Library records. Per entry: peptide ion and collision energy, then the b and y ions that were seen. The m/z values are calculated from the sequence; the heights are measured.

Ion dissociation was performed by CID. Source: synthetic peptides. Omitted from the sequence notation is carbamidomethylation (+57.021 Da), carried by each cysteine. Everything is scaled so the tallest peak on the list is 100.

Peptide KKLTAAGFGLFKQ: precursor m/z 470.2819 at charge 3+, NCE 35
129.102 1 b2++
147.076 8 y1
257.197 2 b2
268.166 5 y4++
271.687 1 b5++
275.171 10 y2
296.676 4 y5++
307.205 9 b6++
335.716 8 b7++
370.211 26 y6++
370.281 26 b3
398.721 5 y7++
409.250 56 b8++
422.240 64 y3
434.240 4 y8++
437.761 24 b9++
471.329 1 b4
494.303 44 b10++
520.282 1 y10++
535.324 20 y4
542.366 9 b5
567.837 33 b11++
576.824 18 y11++
592.345 84 y5
613.403 23 b6
631.885 100 b12++
640.872 5 y12++
670.425 16 b7
739.414 7 y6
796.435 9 y7
817.493 8 b8
867.472 1 y8
874.515 4 b9
938.509 1 y9
987.599 2 b10
1039.557 1 y10
1134.667 2 b11

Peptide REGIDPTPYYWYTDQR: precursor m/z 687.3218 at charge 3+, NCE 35
260.130 1 y4++
286.145 4 b5++
286.151 4 b2
303.178 31 y2
334.672 1 b6++
341.661 3 y5++
343.172 1 b3
385.196 12 b7++
418.204 20 y3
433.722 5 b8++
434.701 15 y6++
456.257 4 b4
515.254 11 b9++
516.233 18 y7++
519.252 43 y4
571.283 19 b5
596.785 47 b10++
597.764 60 y8++
646.291 100 y9++
668.336 15 b6
682.315 23 y5
689.825 1 b11++
745.341 9 y11++
769.384 92 b7
771.357 63 b12++
802.854 4 y12++
821.880 46 b13++
859.396 3 y13++
866.437 2 b8
868.395 48 y6
879.394 23 b14++
943.423 20 b15++
952.429 1 y15++
1029.500 15 b9
1031.458 17 y7
1192.563 10 b10
1194.521 5 y8
1291.574 12 y9
1378.643 1 b11

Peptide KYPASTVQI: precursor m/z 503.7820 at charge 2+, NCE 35
260.160 35 y2
274.147 1 b5++
292.166 35 b2
324.671 1 b6++
359.229 6 y3
374.205 29 b7++
389.218 4 b3
438.235 95 b8++
460.255 29 b4
460.277 29 y4
547.287 30 b5
547.309 30 y5
618.346 4 y6
648.335 21 b6
715.398 52 y7
747.404 100 b7
875.462 70 b8
878.462 1 y8

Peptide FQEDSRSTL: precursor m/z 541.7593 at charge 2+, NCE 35
233.150 2 y2
276.134 43 b2
282.161 1 y5++
320.182 1 y3
382.172 1 b6++
404.196 1 y7++
405.177 10 b3
425.688 1 b7++
468.225 9 y8++
476.212 27 b8++
476.283 27 y4
520.204 6 b4
563.315 15 y5
607.236 1 b5
678.342 24 y6
763.337 5 b6
807.384 100 y7
850.369 4 b7
935.443 2 y8
951.417 2 b8

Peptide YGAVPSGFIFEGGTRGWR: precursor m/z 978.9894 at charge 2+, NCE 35
292.129 23 b3
361.198 14 y2
391.198 10 b4
418.220 21 y3
488.250 1 b5
533.265 3 y9++
574.321 4 y4
575.282 1 b6
632.304 4 b7
663.341 8 y11++
675.369 1 y5
691.852 15 y12++
732.390 7 y6
735.368 6 y13++
770.383 6 b15++
779.372 15 b8
783.894 47 y14++
789.411 100 y7
833.428 48 y15++
868.947 33 y16++
891.934 5 b17++
892.456 12 b9
897.458 15 y17++
918.454 6 y8
1039.525 2 b10
1065.522 14 y9
1168.567 21 b11
1178.607 1 y10
1225.589 4 b12
1282.610 2 b13
1382.696 3 y12
1383.658 5 b14
1469.728 3 y13
1539.759 18 b15
1566.781 18 y14
1596.781 2 b16
1665.850 1 y15
1782.860 18 b17